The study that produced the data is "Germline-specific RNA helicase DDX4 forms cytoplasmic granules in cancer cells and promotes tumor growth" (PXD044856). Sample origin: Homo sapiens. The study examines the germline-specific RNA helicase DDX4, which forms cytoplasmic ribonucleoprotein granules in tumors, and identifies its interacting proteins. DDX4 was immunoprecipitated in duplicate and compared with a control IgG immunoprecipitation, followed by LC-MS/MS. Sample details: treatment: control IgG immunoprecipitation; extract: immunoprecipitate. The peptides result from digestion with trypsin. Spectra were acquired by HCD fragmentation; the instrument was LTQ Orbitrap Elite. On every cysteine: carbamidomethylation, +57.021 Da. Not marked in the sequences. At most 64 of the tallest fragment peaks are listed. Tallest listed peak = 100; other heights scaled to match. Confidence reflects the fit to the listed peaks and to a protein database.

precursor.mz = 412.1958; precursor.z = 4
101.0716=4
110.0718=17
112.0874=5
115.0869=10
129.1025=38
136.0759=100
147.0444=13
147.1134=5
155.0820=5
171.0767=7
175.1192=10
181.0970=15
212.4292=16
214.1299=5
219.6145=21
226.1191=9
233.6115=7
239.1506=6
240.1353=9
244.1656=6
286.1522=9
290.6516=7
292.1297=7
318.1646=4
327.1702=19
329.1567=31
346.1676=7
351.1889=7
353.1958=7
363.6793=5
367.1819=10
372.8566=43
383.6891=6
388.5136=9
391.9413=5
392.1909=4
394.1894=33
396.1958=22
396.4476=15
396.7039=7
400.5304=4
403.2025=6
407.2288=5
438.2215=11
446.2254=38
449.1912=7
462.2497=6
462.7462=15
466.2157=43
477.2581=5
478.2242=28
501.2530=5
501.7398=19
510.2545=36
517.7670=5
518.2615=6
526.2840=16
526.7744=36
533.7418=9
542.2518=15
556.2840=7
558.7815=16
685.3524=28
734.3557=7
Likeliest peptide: DGRHPQGEQM[+15.9949]YRR
Certainty: 90%
Elemental formula: C66H104N26O22S; Backbone bonds with an ion: 5 of 12; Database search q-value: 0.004; Source protein: Plectin (PLEC, Q15149); Protein positions: 598-610
What each peak is: y1 = 175.1192; y7²⁺ = 478.2242; y8²⁺ = 542.2518; y9³⁺ = 394.1894; b3 = 329.1567; b4 = 466.2157; b4²⁺ = 233.6115; b6²⁺ = 346.1676; y3-NH3 = 477.2581; y7-CH4SO²⁺ = 446.2254; y8-CH4SO²⁺ = 510.2545; y8-NH3²⁺ = 533.7418; b4-NH3 = 449.1912; a4 = 438.2215; prec-CH4SO⁴⁺ = 396.1958; int(GRH) = 351.1889; Q immonium = 101.0716; H immonium = 110.0718; R-NH3 immonium = 112.0874; Y immonium = 136.0759; prec-CH4SO⁴⁺ iso1 = 396.4476